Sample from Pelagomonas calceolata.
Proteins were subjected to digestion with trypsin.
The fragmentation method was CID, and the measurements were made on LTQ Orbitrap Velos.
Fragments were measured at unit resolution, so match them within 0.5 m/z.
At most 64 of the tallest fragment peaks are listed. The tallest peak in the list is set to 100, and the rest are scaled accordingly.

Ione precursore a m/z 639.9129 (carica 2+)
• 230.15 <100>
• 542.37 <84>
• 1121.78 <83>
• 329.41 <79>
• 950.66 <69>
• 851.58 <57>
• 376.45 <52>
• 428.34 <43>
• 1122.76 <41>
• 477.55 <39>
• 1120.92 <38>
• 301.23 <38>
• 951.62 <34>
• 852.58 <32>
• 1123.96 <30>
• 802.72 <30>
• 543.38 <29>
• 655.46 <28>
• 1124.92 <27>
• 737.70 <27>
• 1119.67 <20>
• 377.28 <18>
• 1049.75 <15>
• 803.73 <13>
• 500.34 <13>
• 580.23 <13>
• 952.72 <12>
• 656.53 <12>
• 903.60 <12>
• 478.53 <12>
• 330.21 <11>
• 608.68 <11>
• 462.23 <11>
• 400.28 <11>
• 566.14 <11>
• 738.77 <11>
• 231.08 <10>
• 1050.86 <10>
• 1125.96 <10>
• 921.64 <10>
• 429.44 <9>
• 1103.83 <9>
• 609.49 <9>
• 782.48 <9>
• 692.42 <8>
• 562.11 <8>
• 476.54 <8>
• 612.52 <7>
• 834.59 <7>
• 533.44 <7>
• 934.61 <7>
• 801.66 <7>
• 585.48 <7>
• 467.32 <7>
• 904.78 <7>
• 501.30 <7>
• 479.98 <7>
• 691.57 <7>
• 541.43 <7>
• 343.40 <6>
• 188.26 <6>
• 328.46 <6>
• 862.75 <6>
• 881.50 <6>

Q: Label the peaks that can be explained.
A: y1 +K[+229.1629] (376.45); y2 +T (477.55); y4 +IF (737.70); y5 +N (851.58); y6 +V (950.66); b1 +[+229.1629]-V (329.41); b2 +V (428.34); b3 +N (542.37); b4 +I (655.46); b5 +F (802.72); b6 +T (903.60); y5-NH3 (834.59); a1 (301.23); a2 (400.28); y1 13C (377.28); b2 13C (429.44); y2 13C (478.53); b3 13C (543.38); b4 13C (656.53); y4 13C (738.77); b5 13C (803.73); y5 13C (852.58); b6 13C (904.78); y6 13C (951.62)

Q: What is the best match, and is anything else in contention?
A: [+229.1629]-VVNIFTK[+229.1629]
ID confidence: very high, 99%

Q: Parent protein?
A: Serine/threonine protein phosphatase 2A regulatory subunit (PECAL_3P18970, A0A8J2SJG1), residues 2 to 8.

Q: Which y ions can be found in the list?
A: y1, y2, y4, y5 and y6.

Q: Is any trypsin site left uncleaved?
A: Missed sites: 0.